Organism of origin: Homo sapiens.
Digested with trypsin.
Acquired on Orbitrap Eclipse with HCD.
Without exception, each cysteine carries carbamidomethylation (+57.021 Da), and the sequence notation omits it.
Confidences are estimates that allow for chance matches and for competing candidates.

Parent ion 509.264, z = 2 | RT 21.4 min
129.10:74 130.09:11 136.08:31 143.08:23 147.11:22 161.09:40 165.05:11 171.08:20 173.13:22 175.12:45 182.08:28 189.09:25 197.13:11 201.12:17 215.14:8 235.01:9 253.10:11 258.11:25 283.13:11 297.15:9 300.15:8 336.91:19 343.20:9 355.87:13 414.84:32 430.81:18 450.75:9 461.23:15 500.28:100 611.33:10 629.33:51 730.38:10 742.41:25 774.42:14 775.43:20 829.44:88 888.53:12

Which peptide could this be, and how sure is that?
- STSLEPVER 99%

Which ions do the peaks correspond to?
a2 161.09; b2-H2O 171.08; internal SL-CO 173.13; y1 175.12; b2 189.09; internal PV 197.13; internal SL 201.12; b3-H2O 258.11; y4 500.28; y5 629.33; y6 742.41; y7 829.44

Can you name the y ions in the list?
y1, y4, y5, y6 and y7.